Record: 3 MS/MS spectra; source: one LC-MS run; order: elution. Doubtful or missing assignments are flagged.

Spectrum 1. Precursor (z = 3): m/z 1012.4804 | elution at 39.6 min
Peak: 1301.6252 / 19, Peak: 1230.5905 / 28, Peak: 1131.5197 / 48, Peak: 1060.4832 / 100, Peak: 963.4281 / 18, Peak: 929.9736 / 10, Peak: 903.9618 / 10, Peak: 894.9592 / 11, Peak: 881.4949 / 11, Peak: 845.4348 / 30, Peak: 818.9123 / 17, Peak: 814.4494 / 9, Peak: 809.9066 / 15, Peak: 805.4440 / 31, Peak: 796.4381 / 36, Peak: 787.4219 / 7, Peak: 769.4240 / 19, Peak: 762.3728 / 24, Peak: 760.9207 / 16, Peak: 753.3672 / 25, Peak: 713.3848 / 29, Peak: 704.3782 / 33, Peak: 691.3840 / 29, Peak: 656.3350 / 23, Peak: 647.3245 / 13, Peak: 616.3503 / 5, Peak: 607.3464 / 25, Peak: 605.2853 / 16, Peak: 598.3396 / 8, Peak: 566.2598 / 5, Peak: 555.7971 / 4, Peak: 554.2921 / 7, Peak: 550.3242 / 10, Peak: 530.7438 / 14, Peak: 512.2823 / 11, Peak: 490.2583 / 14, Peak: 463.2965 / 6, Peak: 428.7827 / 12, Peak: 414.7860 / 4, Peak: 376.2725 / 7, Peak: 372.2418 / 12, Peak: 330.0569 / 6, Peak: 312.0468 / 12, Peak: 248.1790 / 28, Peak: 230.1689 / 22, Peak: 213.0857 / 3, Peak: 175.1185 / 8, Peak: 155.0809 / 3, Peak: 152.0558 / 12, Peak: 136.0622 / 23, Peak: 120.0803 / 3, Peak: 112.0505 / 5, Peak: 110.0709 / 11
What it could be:
1. [TMT6plex]-S[Phospho]K[TMT6plex]SIS[Phospho]SSNPDLAVAPGSVDDEVSR (prob. 50%)
2. [TMT6plex]-SK[TMT6plex]S[Phospho]IS[Phospho]SSNPDLAVAPGSVDDEVSR (prob. 35%)
3. [TMT6plex]-S[Phospho]K[TMT6plex]SISS[Phospho]SNPDLAVAPGSVDDEVSR (prob. 5%)
The fragments leave the site open.
Assigned peaks for the first candidate:
Peak: 1301.6252 / 19 = y13, Peak: 1230.5905 / 28 = y12, Peak: 1131.5197 / 48 = y11, Peak: 1060.4832 / 100 = y10, Peak: 963.4281 / 18 = y9, Peak: 929.9736 / 10 = unknown, Peak: 903.9618 / 10 = b13-H3PO4 2+, Peak: 894.9592 / 11 = unknown, Peak: 881.4949 / 11 = unknown, Peak: 845.4348 / 30 = unknown, Peak: 818.9123 / 17 = b11-H3PO4 2+, Peak: 814.4494 / 9 = unknown, Peak: 809.9066 / 15 = unknown, Peak: 805.4440 / 31 = unknown, Peak: 796.4381 / 36 = unknown, Peak: 787.4219 / 7 = unknown, Peak: 769.4240 / 19 = unknown, Peak: 762.3728 / 24 = b10-H3PO4 2+, Peak: 760.9207 / 16 = unknown, Peak: 753.3672 / 25 = unknown, Peak: 713.3848 / 29 = unknown, Peak: 704.3782 / 33 = unknown, Peak: 691.3840 / 29 = unknown, Peak: 656.3350 / 23 = b8-H3PO4 2+, Peak: 647.3245 / 13 = unknown, Peak: 616.3503 / 5 = unknown, Peak: 607.3464 / 25 = unknown, Peak: 605.2853 / 16 = y5, Peak: 598.3396 / 8 = unknown, Peak: 566.2598 / 5 = y11 2+, Peak: 555.7971 / 4 = b6-H3PO4 2+, Peak: 554.2921 / 7 = unknown, Peak: 550.3242 / 10 = unknown, Peak: 530.7438 / 14 = y10 2+, Peak: 512.2823 / 11 = b5-H3PO4 2+, Peak: 490.2583 / 14 = y4, Peak: 463.2965 / 6 = unknown, Peak: 428.7827 / 12 = b4-H3PO4 2+, Peak: 414.7860 / 4 = unknown, Peak: 376.2725 / 7 = unknown, Peak: 372.2418 / 12 = b3-H3PO4 2+, Peak: 330.0569 / 6 = unknown, Peak: 312.0468 / 12 = unknown, Peak: 248.1790 / 28 = unknown, Peak: 230.1689 / 22 = whole tag, Peak: 213.0857 / 3 = internal PD, Peak: 175.1185 / 8 = y1, Peak: 155.0809 / 3 = internal PG, Peak: 152.0558 / 12 = unknown, Peak: 136.0622 / 23 = unknown, Peak: 120.0803 / 3 = unknown, Peak: 112.0505 / 5 = unknown, Peak: 110.0709 / 11 = unknown

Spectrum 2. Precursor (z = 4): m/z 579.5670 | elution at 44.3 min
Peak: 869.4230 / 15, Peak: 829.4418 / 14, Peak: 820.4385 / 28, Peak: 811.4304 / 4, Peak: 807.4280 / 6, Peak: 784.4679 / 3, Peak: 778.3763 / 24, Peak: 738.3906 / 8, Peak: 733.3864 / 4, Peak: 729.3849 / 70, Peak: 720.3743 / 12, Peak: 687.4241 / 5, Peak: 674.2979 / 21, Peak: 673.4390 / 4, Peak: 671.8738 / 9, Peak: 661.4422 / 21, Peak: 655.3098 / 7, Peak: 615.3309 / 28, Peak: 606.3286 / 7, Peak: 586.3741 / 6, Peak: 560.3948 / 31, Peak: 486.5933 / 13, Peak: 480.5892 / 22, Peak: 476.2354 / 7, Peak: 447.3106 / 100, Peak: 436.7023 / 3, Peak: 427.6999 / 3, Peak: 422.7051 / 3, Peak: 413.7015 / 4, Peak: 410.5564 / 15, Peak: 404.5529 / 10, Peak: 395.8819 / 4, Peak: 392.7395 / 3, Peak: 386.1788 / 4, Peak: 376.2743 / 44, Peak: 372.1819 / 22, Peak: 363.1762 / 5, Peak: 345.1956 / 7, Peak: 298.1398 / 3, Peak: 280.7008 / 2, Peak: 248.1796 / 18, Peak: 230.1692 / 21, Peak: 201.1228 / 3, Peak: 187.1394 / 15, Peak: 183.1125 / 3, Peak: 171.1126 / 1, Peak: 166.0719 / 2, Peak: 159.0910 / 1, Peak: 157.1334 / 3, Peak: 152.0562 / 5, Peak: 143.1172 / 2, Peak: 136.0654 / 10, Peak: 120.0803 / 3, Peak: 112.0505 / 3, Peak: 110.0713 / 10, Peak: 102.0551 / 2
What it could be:
1. [TMT6plex]-DMES[Phospho]PTK[TMT6plex]LDVTLAK[TMT6plex] (prob. 98%)
Monoisotopic mass: 2314.2464 Da
Explained intensity: 63%
Assigned peaks:
Peak: 869.4230 / 15 = b11-H2O 2+, Peak: 829.4418 / 14 = b11-H3PO4 2+, Peak: 820.4385 / 28 = unknown, Peak: 811.4304 / 4 = unknown, Peak: 807.4280 / 6 = unknown, Peak: 784.4679 / 3 = internal PTK[TMT6plex]LD, Peak: 778.3763 / 24 = b9 2+, Peak: 738.3906 / 8 = unknown, Peak: 733.3864 / 4 = unknown, Peak: 729.3849 / 70 = b9-H3PO4 2+, Peak: 720.3743 / 12 = unknown, Peak: 687.4241 / 5 = internal TK[TMT6plex]LD, Peak: 674.2979 / 21 = b4-H3PO4, Peak: 673.4390 / 4 = y8 2+, Peak: 671.8738 / 9 = b8-H3PO4 2+, Peak: 661.4422 / 21 = y4, Peak: 655.3098 / 7 = b7-H2O 2+, Peak: 615.3309 / 28 = b7-H3PO4 2+, Peak: 606.3286 / 7 = unknown, Peak: 586.3741 / 6 = internal K[TMT6plex]LD, Peak: 560.3948 / 31 = y3, Peak: 486.5933 / 13 = unknown, Peak: 480.5892 / 22 = unknown, Peak: 476.2354 / 7 = b2, Peak: 447.3106 / 100 = y2, Peak: 436.7023 / 3 = unknown, Peak: 427.6999 / 3 = unknown, Peak: 422.7051 / 3 = unknown, Peak: 413.7015 / 4 = unknown, Peak: 410.5564 / 15 = unknown, Peak: 404.5529 / 10 = unknown, Peak: 395.8819 / 4 = unknown, Peak: 392.7395 / 3 = unknown, Peak: 386.1788 / 4 = unknown, Peak: 376.2743 / 44 = y1, Peak: 372.1819 / 22 = unknown, Peak: 363.1762 / 5 = unknown, Peak: 345.1956 / 7 = b1, Peak: 298.1398 / 3 = unknown, Peak: 280.7008 / 2 = y3 2+, Peak: 248.1796 / 18 = unknown, Peak: 230.1692 / 21 = whole tag, Peak: 201.1228 / 3 = internal VT, Peak: 187.1394 / 15 = unknown, Peak: 183.1125 / 3 = internal VT-H2O, Peak: 171.1126 / 1 = unknown, Peak: 166.0719 / 2 = unknown, Peak: 159.0910 / 1 = unknown, Peak: 157.1334 / 3 = unknown, Peak: 152.0562 / 5 = unknown, Peak: 143.1172 / 2 = unknown, Peak: 136.0654 / 10 = unknown, Peak: 120.0803 / 3 = unknown, Peak: 112.0505 / 3 = unknown, Peak: 110.0713 / 10 = unknown, Peak: 102.0551 / 2 = immonium E

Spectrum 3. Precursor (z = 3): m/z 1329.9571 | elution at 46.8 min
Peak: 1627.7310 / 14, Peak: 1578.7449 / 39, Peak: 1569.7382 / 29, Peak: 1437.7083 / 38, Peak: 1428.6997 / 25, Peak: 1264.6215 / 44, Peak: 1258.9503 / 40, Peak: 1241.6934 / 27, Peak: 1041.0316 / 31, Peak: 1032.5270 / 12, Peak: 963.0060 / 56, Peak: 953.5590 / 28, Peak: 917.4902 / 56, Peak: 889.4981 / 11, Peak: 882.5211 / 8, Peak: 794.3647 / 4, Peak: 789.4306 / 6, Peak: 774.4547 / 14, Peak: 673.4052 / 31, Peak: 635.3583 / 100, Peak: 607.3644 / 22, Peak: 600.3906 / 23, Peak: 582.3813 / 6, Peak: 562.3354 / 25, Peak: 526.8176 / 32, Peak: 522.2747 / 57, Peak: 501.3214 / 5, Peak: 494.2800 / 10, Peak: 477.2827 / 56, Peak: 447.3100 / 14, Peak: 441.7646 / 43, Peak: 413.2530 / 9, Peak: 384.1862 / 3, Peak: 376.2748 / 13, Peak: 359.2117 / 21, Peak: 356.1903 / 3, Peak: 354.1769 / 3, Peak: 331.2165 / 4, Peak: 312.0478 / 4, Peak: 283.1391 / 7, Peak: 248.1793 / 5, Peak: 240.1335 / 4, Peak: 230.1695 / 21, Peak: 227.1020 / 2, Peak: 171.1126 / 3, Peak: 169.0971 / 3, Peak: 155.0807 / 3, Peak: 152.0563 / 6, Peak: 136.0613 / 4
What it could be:
1. [TMT6plex]-EYIPGQPPLSQSSDSS[Phospho]PTRNS[Phospho]EPAGLETPEAK[TMT6plex] (prob. 10%)
2. [TMT6plex]-EYIPGQPPLS[Phospho]QSSDSS[Phospho]PTRNSEPAGLETPEAK[TMT6plex] (prob. 10%)
3. [TMT6plex]-EYIPGQPPLSQSSDS[Phospho]S[Phospho]PTRNSEPAGLETPEAK[TMT6plex] (prob. 5%)
4. [TMT6plex]-EYIPGQPPLSQSS[Phospho]DSS[Phospho]PTRNSEPAGLETPEAK[TMT6plex] (prob. 5%)
The fragments leave the site open.
Assigned peaks for the first candidate:
Peak: 1627.7310 / 14 = unknown, Peak: 1578.7449 / 39 = unknown, Peak: 1569.7382 / 29 = unknown, Peak: 1437.7083 / 38 = unknown, Peak: 1428.6997 / 25 = unknown, Peak: 1264.6215 / 44 = unknown, Peak: 1258.9503 / 40 = unknown, Peak: 1241.6934 / 27 = y10, Peak: 1041.0316 / 31 = unknown, Peak: 1032.5270 / 12 = unknown, Peak: 963.0060 / 56 = unknown, Peak: 953.5590 / 28 = unknown, Peak: 917.4902 / 56 = b6, Peak: 889.4981 / 11 = a6, Peak: 882.5211 / 8 = unknown, Peak: 794.3647 / 4 = unknown, Peak: 789.4306 / 6 = b5, Peak: 774.4547 / 14 = y5, Peak: 673.4052 / 31 = y4, Peak: 635.3583 / 100 = b3, Peak: 607.3644 / 22 = a3, Peak: 600.3906 / 23 = unknown, Peak: 582.3813 / 6 = unknown, Peak: 562.3354 / 25 = unknown, Peak: 526.8176 / 32 = unknown, Peak: 522.2747 / 57 = b2, Peak: 501.3214 / 5 = unknown, Peak: 494.2800 / 10 = a2, Peak: 477.2827 / 56 = unknown, Peak: 447.3100 / 14 = y2, Peak: 441.7646 / 43 = unknown, Peak: 413.2530 / 9 = unknown, Peak: 384.1862 / 3 = unknown, Peak: 376.2748 / 13 = y1, Peak: 359.2117 / 21 = b1, Peak: 356.1903 / 3 = unknown, Peak: 354.1769 / 3 = unknown, Peak: 331.2165 / 4 = a1, Peak: 312.0478 / 4 = unknown, Peak: 283.1391 / 7 = internal PGQ, Peak: 248.1793 / 5 = unknown, Peak: 240.1335 / 4 = unknown, Peak: 230.1695 / 21 = whole tag, Peak: 227.1020 / 2 = unknown, Peak: 171.1126 / 3 = unknown, Peak: 169.0971 / 3 = unknown, Peak: 155.0807 / 3 = unknown, Peak: 152.0563 / 6 = unknown, Peak: 136.0613 / 4 = unknown

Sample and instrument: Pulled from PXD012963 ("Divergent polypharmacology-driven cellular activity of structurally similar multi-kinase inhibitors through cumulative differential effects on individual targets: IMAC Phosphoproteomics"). The origin of the sample is Homo sapiens. Recorded for this sample: strain: NCI-H1155; material: cells; health: lung cancer cell line; dose: 1 µM; time: 3 h; extract: IMAC phosphopeptide enrichment; tmt channels: DMSO vehicle, foretinib, cabozantinib (duplicates each). The sample was digested using trypsin. The mass spectrometer was Q Exactive.